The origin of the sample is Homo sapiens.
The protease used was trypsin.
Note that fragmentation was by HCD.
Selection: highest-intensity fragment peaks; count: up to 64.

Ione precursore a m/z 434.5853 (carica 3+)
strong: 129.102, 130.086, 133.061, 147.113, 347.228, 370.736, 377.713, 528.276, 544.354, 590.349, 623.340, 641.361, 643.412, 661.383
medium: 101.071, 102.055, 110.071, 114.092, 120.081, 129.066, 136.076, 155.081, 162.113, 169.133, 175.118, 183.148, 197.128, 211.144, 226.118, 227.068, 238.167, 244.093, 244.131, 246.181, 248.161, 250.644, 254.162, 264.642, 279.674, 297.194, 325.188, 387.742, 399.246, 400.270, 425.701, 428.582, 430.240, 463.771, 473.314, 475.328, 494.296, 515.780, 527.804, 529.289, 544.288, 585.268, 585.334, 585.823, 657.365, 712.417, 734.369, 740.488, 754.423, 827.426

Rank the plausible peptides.
(ac)-VRTELADKVTK
ID confidence: 99%

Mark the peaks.
y1 (147.113), y2 (248.161), y3 (347.228), y4 (475.328), y4 2+ (238.167), y5 (590.349), y6 (661.383), y7 2+ (387.742), b4 (528.276), b4 2+ (264.642), b5 (641.361), b7 (827.426), b9 2+ (527.804), y1-H2O (129.102), y1-NH3 (130.086), a1 (114.092), p-H2O 3+ (428.582), imm(E) (102.055)

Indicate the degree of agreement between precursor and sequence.
Compared with the calculated m/z (434.5856), the error amounts to -0.8 ppm.